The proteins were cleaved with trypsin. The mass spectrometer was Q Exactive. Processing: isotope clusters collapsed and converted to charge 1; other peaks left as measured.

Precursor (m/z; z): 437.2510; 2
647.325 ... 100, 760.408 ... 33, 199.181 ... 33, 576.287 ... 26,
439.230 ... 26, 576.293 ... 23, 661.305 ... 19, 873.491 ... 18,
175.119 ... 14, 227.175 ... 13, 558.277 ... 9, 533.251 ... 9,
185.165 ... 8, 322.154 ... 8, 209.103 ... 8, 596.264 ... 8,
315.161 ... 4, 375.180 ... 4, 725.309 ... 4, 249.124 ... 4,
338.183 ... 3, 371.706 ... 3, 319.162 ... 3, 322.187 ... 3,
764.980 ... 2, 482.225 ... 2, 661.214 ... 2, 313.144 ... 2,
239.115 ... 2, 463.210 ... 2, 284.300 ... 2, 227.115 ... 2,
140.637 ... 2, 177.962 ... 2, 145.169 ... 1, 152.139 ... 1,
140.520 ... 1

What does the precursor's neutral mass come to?
Neutral mass = 2 × (m/z − 1.00728) = 872.487 Da.

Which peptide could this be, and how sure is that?
LLAHTYR (0.99)

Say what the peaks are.
175.119 (y_1) | 199.181 (a_2) | 209.103 (int AH) | 227.175 (b_2) | 239.115 (int HT) | 315.161 (y_5-H2O^2+) | 322.187 (int LAH) | 338.183 (y_2) | 371.706 (y_6-H2O^2+) | 439.230 (y_3) | 558.277 (y_4-H2O) | 576.287 (y_4) | 647.325 (y_5) | 760.408 (y_6) | 873.491 (parent)